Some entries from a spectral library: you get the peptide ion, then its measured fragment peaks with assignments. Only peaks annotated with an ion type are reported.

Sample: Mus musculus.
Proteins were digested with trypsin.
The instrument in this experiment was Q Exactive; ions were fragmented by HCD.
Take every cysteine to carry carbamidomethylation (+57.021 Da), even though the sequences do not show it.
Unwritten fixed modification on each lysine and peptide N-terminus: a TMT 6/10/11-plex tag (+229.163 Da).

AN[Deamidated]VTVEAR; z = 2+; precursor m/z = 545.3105
102.055 -> 56 (imm E);
112.087 -> 74 (imm R-NH3);
157.108 -> 34 (y1-H2O);
158.092 -> 172 (y1-NH3);
173.128 -> 29 (int VT-CO);
175.119 -> 458 (y1);
201.123 -> 57 (int VT);
229.118 -> 40 (int VE);
229.130 -> 121 (y2-NH3);
230.170 -> 424 (tag ion);
246.156 -> 926 (y2);
273.212 -> 192 (a1);
301.207 -> 219 (b1);
416.234 -> 1000 (b2);
515.304 -> 103 (b3);
575.313 -> 32 (y5);
598.338 -> 86 (b4-H2O);
616.353 -> 133 (b4);
674.382 -> 483 (y6);
687.422 -> 33 (a5);
715.420 -> 77 (b5);
789.409 -> 110 (y7);
816.466 -> 39 (a6);
844.461 -> 109 (b6)
Probability: 99%

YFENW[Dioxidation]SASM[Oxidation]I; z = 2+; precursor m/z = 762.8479
120.081 -> 125 (imm F);
215.139 -> 1000 (y2-CH4SO);
230.170 -> 682 (tag ion);
261.127 -> 85 (y2-H2O);
279.137 -> 580 (y2);
288.099 -> 132 (int ASM[Oxidation]-H2O);
302.171 -> 273 (y3-CH4SO);
306.111 -> 70 (int ASM[Oxidation]);
365.239 -> 244 (a1);
366.169 -> 141 (y3);
393.233 -> 717 (b1);
512.307 -> 144 (a2);
540.302 -> 704 (b2);
641.349 -> 153 (a3);
669.345 -> 825 (b3);
755.391 -> 73 (a4);
765.377 -> 112 (b4-H2O);
783.388 -> 722 (b4);
973.461 -> 155 (a5);
1001.456 -> 275 (b5);
1060.493 -> 112 (a6);
1070.481 -> 97 (b6-H2O);
1088.490 -> 115 (b6)
Probability: 90%